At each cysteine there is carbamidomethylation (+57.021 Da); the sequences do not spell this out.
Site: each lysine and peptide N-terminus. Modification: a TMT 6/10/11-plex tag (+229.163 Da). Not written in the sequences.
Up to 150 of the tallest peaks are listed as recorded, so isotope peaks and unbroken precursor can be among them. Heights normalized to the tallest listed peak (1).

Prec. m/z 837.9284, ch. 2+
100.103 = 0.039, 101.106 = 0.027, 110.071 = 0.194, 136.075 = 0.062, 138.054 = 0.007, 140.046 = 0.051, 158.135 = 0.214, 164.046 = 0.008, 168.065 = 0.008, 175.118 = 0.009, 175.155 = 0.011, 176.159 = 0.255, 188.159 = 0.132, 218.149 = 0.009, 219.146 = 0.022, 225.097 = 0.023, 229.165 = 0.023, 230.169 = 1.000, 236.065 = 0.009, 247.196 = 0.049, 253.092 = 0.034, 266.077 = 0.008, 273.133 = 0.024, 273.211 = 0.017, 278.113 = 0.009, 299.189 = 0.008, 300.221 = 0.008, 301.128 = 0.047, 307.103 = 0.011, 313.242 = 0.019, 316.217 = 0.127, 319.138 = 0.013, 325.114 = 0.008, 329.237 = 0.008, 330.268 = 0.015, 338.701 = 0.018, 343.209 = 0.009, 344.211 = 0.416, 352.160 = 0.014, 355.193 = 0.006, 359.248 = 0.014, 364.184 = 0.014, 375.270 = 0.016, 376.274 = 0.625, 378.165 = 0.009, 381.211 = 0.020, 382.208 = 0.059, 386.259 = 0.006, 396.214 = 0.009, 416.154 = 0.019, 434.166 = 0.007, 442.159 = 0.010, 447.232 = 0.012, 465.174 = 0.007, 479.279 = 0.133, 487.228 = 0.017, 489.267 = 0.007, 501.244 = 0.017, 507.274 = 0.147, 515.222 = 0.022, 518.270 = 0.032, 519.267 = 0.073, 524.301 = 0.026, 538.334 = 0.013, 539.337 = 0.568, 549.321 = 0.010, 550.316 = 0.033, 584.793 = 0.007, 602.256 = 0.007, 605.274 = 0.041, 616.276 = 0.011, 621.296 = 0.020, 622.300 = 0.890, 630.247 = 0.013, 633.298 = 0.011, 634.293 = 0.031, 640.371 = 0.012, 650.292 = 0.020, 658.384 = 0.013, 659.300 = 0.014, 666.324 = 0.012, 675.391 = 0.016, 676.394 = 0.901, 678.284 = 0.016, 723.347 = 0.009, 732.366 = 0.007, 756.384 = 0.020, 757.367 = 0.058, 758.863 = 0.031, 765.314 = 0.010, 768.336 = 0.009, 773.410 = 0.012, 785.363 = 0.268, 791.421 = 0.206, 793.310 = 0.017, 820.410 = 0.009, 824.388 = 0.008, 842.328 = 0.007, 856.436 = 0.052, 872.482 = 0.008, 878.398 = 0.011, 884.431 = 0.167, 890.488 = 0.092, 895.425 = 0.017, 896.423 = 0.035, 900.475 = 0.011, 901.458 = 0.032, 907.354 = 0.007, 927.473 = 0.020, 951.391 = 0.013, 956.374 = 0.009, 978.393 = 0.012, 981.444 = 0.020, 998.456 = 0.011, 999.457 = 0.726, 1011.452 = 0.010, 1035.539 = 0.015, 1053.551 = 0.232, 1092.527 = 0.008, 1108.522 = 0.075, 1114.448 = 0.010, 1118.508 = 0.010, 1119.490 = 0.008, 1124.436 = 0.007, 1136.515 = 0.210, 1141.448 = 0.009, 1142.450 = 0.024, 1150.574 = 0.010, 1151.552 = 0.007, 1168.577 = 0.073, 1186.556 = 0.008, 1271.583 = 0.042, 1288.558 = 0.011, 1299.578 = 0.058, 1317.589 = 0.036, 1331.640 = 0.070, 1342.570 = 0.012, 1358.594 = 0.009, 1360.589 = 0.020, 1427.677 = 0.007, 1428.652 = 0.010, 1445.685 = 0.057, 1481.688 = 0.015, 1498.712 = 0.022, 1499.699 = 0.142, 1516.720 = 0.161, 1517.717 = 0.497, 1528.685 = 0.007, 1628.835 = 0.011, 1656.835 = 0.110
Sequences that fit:
1. NYDYVDHYK: firm
Elemental formula: C72[13C]8H113N15[15N]2O22
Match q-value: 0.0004
From protein: Uncharacterized protein (NEMVEDRAFT_v1g238064, A7RGF1)
Location: 314-322
Organism: Nematostella vectensis
Measured neutral mass: 1673.842 Da
Order taken from the database: none
Fragment matches: 110.071 imm(H), 136.075 imm(Y), 225.097 int. DH-CO, 230.169 whole tag, 253.092 int. DH, 273.133 int. HY-CO, 301.128 int. HY, 316.217 a1, 344.211 b1, 352.160 int. VDH, 359.248 y1-NH3, 376.274 y1, 378.165 int. DYV, 396.214 y4++, 416.154 int. DHY, 442.159 int. YDY, 479.279 a2, 489.267 b2-H2O, 507.274 b2, 515.222 int. YVDH, 518.270 y6-H2O++, 539.337 y2, 584.793 y7++, 605.274 b3-NH3, 622.300 b3, 650.292 b8++, 658.384 y3-H2O, 666.324 y8++, 676.394 y3, 757.367 a4, 768.336 b4-NH3, 773.410 y4-H2O, 785.363 b4, 791.421 y4, 856.436 a5, 872.482 y5-H2O, 884.431 b5, 890.488 y5, 981.444 b6-H2O, 999.457 b6, 1035.539 y6-H2O, 1053.551 y6, 1108.522 a7, 1118.508 b7-H2O, 1119.490 b7-NH3, 1136.515 b7, 1150.574 y7-H2O, 1151.552 y7-NH3, 1168.577 y7, 1271.583 a8, 1299.578 b8, 1331.640 y8

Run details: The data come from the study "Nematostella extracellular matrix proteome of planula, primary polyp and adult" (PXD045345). Sample: Nematostella vectensis. Recorded for this sample: material: decellularized mesoglea (extracellular matrix). Proteolysis: trypsin. Data acquired on Q Exactive.